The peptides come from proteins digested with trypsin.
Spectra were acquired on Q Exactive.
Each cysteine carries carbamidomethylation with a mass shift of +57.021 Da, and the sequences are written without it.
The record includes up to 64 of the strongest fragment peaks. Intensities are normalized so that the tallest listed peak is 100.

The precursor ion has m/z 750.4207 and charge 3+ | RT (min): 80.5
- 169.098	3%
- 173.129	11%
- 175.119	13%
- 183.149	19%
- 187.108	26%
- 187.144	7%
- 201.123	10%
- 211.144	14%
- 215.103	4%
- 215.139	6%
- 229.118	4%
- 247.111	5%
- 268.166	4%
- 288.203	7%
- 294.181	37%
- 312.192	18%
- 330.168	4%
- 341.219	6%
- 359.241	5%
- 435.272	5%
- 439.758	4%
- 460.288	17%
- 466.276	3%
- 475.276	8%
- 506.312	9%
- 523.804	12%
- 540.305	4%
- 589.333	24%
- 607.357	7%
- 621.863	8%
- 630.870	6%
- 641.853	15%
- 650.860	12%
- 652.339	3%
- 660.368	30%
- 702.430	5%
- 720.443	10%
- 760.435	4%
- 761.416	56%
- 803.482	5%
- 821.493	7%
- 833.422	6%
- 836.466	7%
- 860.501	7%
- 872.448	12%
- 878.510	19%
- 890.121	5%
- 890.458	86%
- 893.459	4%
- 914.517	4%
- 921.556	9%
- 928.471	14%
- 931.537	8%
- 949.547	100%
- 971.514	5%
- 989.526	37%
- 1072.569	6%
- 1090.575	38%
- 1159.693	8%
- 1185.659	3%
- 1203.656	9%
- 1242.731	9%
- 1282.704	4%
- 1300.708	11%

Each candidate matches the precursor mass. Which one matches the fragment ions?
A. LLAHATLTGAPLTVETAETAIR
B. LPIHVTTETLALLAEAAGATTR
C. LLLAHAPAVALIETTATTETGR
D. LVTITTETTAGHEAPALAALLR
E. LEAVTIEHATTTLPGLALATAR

Option A.

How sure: 0.99
Fragment assignments: 175.119 (y1), 288.203 (y2), 359.241 (y3), 460.288 (y4), 589.333 (y5), 660.368 (y6), 761.416 (y7), 890.458 (y8), 989.526 (y9), 1090.575 (y10), 1203.656 (y11), 1300.708 (y12), 650.860 (y12(2+)), 435.272 (b4), 506.312 (b5), 607.357 (b6), 720.443 (b7), 821.493 (b8), 878.510 (b9), 439.758 (b9(2+)), 949.547 (b10), 475.276 (b10(2+)), 523.804 (b11(2+)), 1159.693 (b12), 630.870 (b13(2+)), 872.448 (y8-H2O), 971.514 (y9-H2O), 1072.569 (y10-H2O), 1185.659 (y11-H2O), 1282.704 (y12-H2O), 641.853 (y12-H2O(2+)), 702.430 (b7-H2O), 803.482 (b8-H2O), 860.501 (b9-H2O), 931.537 (b10-H2O), 466.276 (b10-H2O(2+)), 1242.731 (b13-H2O), 621.863 (b13-H2O(2+)), 921.556 (a10), 169.098 (internal-AP), 173.129 (internal-TV-CO), 183.149 (internal-PL-CO), 187.144 (internal-TL-CO), 201.123 (internal-TV), 211.144 (internal-PL), 215.139 (internal-TL), 229.118 (internal-VE), 294.181 (internal-PLT-H2O), 312.192 (internal-PLT), 330.168 (internal-TVE), 540.305 (internal-PLTVE)